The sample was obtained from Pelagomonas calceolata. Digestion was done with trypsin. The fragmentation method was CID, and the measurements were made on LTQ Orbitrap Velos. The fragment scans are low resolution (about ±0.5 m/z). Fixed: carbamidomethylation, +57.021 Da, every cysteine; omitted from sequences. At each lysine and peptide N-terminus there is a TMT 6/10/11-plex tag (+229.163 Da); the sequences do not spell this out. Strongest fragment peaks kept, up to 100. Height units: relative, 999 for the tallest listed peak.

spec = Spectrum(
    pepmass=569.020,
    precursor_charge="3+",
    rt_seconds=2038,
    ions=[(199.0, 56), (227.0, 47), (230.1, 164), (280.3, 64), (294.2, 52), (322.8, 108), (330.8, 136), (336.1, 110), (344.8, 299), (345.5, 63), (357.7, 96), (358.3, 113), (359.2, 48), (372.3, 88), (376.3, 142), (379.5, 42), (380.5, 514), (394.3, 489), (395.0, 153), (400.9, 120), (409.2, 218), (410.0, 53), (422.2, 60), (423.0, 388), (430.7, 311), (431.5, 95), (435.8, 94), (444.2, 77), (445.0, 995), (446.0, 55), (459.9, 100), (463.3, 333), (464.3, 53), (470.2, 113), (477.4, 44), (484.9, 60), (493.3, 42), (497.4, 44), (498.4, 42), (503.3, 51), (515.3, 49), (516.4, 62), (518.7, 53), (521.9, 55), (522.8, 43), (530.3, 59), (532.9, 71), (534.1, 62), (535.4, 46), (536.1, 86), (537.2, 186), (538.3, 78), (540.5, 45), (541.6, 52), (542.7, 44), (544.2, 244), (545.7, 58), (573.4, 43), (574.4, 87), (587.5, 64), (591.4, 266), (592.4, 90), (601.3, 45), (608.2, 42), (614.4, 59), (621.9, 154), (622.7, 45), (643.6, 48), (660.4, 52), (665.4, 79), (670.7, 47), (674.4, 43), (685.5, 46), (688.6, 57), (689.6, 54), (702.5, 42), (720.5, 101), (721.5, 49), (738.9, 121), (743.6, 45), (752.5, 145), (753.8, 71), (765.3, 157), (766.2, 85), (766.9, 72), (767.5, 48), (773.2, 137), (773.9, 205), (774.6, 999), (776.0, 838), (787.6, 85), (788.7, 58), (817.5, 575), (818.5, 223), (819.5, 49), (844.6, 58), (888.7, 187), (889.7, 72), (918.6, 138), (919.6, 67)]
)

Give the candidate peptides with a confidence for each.
KTVTPEQSK 99%

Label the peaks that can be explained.
445.0 b4²⁺ | 817.5 y5 | 394.3 b3²⁺ | 463.3 y2 | 344.8 b2²⁺ | 591.4 y3 | 818.5 y5 M+1 | 409.2 y5²⁺ | 888.7 b4 | 621.9 b7²⁺ | 376.3 y1 | 918.6 y6 | 358.3 y1-H2O | 720.5 y4 | 459.9 y6²⁺ | 592.4 y3 M+1 | 574.4 y3-NH3 | 787.6 b3 | 889.7 b4 M+1 | 919.6 y6 M+1 | 587.5 b1 | 688.6 b2 | 464.3 y2 M+1 | 721.5 y4 M+1 | 573.4 y3-H2O | 493.3 b5²⁺

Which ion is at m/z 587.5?
That's b1 at m/z 587.5, in other words the first residue (K), charge 1+.

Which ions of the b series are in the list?
b1, b2, b3, b4, b5 and b7.